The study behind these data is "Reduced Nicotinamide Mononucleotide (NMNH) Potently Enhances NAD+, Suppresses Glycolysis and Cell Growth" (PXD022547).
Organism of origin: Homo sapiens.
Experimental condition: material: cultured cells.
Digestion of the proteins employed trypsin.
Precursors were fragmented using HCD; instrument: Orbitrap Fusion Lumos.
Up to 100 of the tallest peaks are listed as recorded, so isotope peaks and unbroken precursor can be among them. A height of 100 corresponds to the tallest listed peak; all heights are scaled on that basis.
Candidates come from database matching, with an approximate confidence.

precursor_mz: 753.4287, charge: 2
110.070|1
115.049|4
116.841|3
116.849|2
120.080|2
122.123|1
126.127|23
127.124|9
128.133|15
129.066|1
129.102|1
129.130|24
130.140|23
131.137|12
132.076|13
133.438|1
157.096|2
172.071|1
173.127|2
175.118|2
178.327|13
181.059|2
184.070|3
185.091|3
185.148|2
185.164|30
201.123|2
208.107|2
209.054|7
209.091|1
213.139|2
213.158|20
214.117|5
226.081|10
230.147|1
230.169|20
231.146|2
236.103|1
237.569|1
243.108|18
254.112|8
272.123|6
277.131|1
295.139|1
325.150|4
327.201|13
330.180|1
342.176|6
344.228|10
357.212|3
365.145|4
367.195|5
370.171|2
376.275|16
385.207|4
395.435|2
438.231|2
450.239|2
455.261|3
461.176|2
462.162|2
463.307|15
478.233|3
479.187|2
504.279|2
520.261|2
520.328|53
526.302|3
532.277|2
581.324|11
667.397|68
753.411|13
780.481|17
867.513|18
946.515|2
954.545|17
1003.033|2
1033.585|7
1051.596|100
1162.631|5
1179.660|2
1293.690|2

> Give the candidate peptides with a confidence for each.
IVNQPSSLFGSK[TMT6plex]
Confidence in the match: secure

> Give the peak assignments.
* 120.08 = imm(F)
* 126.13 = reporter ion
* 127.12 = reporter ion
* 128.13 = reporter ion
* 129.13 = reporter ion
* 130.14 = reporter ion
* 131.14 = reporter ion
* 157.10 = int(PS-28)
* 173.13 = int(SL-28)
* 185.09 = int(PS)
* 185.16 = a2
* 201.12 = int(SL)
* 213.16 = b2
* 214.12 = int(VN)
* 230.17 = whole tag
* 243.11 = int(NQ)
* 254.11 = int(PSS-18)
* 272.12 = int(PSS)
* 327.20 = b3
* 342.18 = int(VNQ)
* 376.28 = y1
* 385.21 = int(PSSL)
* 438.23 = b4-17
* 455.26 = b4
* 463.31 = y2
* 520.33 = y3
* 526.30 = y8^2
* 532.28 = int(PSSLF)
* 581.32 = y9-18^2
* 667.40 = y4
* 780.48 = y5
* 867.51 = y6
* 954.55 = y7
* 1033.59 = y8-18
* 1051.60 = y8
* 1162.63 = y9-17
* 1179.66 = y9
* 1293.69 = y10

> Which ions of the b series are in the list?
b2, b3 and b4.